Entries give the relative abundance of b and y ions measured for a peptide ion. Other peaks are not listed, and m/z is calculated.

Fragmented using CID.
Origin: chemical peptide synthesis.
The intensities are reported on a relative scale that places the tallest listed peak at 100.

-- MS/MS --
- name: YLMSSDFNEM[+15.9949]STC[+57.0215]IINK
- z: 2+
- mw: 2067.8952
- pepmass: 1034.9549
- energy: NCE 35
Ion m/z	height	Annotation
374.240	40	y3
408.195	4	b3
487.324	16	y4
491.738	1	y8++
495.227	6	b4
582.259	5	b5
613.281	3	y10++
647.354	40	y5
697.286	16	b6
748.402	30	y6
787.845	3	y13++
831.361	21	y14++
835.434	65	y7
844.355	14	b7
896.881	100	y15++
953.423	8	y16++
958.398	17	b8
982.470	51	y8
1087.440	14	b9
1111.512	40	y9
1225.555	68	y10
1234.475	22	b10
1321.508	15	b11
1372.624	54	y11
1422.555	9	b12
1487.651	46	y12
1574.682	34	y13
1582.586	10	b13
1661.715	43	y14
1695.670	35	b14
1792.755	16	y15
1808.754	38	b15
1905.839	3	y16
1922.797	12	b16

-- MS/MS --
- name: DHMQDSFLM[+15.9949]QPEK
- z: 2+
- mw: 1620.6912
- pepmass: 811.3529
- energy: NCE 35
Ion m/z	height	Annotation
253.093	36	b2
276.155	4	y2
373.208	73	y3
381.197	4	y6++
384.134	42	b3
431.163	1	b7++
487.705	2	b8++
498.247	1	y8++
501.267	10	y4
512.192	20	b4
561.223	3	b9++
625.252	4	b10++
627.219	44	b5
648.302	45	y5
673.779	3	b11++
685.310	10	y11++
714.251	16	b6
738.300	3	b12++
753.839	74	y12++
761.386	39	y6
861.320	21	b7
908.455	20	y7
974.404	44	b8
995.487	67	y8
1110.514	56	y9
1121.439	50	b9
1238.572	51	y10
1249.498	100	b10
1346.550	2	b11
1369.613	69	y11
1475.593	14	b12

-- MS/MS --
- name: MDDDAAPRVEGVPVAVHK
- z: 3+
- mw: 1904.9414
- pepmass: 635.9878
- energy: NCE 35
Ion m/z	height	Annotation
227.642	1	y4++
247.075	10	b2
277.176	1	y5++
284.172	3	y2
325.703	18	y6++
362.102	7	b3
375.237	2	y7++
383.240	1	y3
454.277	4	y4
468.269	1	y9++
477.129	11	b4
486.216	6	b9++
517.803	1	y10++
548.166	10	b5
550.737	6	b10++
553.346	7	y5
579.248	9	b11++
595.854	4	y11++
619.203	23	b6
628.782	10	b12++
644.380	57	y12++
650.398	45	y6
677.309	18	b13++
679.899	55	y13++
715.417	48	y14++
716.256	10	b7
726.843	2	b14++
749.467	2	y7
762.362	5	b15++
772.931	28	y15++
806.488	8	y8
811.896	3	b16++
830.444	100	y16++
872.357	4	b8
880.425	12	b17++
887.958	70	y17++
935.531	2	y9
971.425	1	b9
1034.599	1	y10
1100.468	1	b10
1157.489	3	b11
1190.700	1	y11
1256.558	11	b12
1622.784	1	b16

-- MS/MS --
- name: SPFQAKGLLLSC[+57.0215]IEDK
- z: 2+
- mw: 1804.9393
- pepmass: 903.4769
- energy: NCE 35
Ion m/z	height	Annotation
262.140	4	y2
332.160	1	b3
391.182	2	y3
415.232	2	b8++
460.219	10	b4
489.252	6	y8++
504.266	5	y4
528.316	5	b10++
531.256	26	b5
574.305	2	y10++
638.352	6	y11++
659.351	20	b6
664.297	16	y5
673.871	10	y12++
708.389	4	b13++
716.373	8	b7
737.900	30	y13++
751.329	57	y6
811.435	73	y14++
829.457	34	b8
830.424	45	b15++
859.961	22	y15++
864.413	42	y7
942.541	21	b9
977.497	34	y8
1055.625	43	b10
1090.581	14	y9
1142.657	14	b11
1147.603	100	y10
1275.698	45	y11
1302.688	5	b12
1346.735	30	y12
1415.771	8	b13
1474.793	6	y13
1544.814	15	b14
1621.862	2	y14
1659.841	13	b15

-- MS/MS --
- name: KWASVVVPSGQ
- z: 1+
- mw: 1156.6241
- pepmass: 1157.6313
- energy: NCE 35
Ion m/z	height	Annotation
386.219	2	b3
388.183	5	y4
473.251	1	b4
487.251	3	y5
572.319	7	b5
586.320	1	y6
671.388	13	b6
685.388	1	y7
770.456	100	b7
772.420	2	y8
843.457	1	y9
867.509	2	b8
954.541	4	b9
1011.562	18	b10
1029.536	5	y10

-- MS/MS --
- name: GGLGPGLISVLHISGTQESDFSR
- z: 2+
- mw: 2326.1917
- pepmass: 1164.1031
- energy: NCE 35
Ion m/z	height	Annotation
409.219	13	y3
439.230	2	b6
524.246	4	y4
551.324	1	b12++
552.314	7	b7
611.278	11	y5
613.786	1	y11++
651.382	2	b14++
665.398	6	b8
682.315	2	y12++
730.417	2	b16++
740.321	5	y6
752.430	3	b9
788.392	4	y14++
794.446	5	b17++
831.908	4	y15++
851.499	13	b10
868.380	14	y7
888.450	6	y16++
902.484	3	b19++
944.992	9	y17++
964.583	10	b11
969.427	11	y8
973.503	5	y18++
1022.029	36	y19++
1026.449	24	y9
1050.540	40	y20++
1101.641	42	b12
1113.481	100	y10
1135.592	31	y22++
1214.726	59	b13
1226.565	47	y11
1301.758	19	b14
1358.779	3	b15
1363.624	82	y12
1459.827	9	b16
1476.708	59	y13
1575.776	18	y14
1587.885	5	b17
1662.808	52	y15
1716.928	9	b18
1775.892	15	y16
1803.960	1	b19
1888.976	3	y17
1918.987	17	b20
1945.998	4	y18

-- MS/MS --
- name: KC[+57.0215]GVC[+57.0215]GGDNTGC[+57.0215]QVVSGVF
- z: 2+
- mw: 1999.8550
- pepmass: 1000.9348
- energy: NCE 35
Ion m/z	height	Annotation
289.133	1	b2
322.176	1	y3
346.154	1	b3
409.208	3	y4
445.223	11	b4
508.277	5	y5
525.211	1	b10++
605.253	7	b5
607.345	2	y6
633.737	1	b12++
662.275	3	b6
697.766	2	b13++
719.296	3	b7
735.404	2	y7
747.300	9	b14++
796.834	15	b15++
834.323	12	b8
840.350	16	b16++
868.861	30	b17++
895.434	10	y8
918.395	100	b18++
948.366	9	b9
952.456	3	y9
1049.414	15	b10
1053.503	2	y10
1106.435	5	b11
1167.546	4	y11
1266.466	9	b12
1282.573	1	y12
1339.595	1	y13
1394.525	9	b13
1396.616	4	y14
1493.593	28	b14
1556.647	4	y15
1592.661	30	b15
1655.715	1	y16
1679.693	1	b16
1712.737	2	y17
1736.715	1	b17
1835.783	1	b18
1872.767	1	y18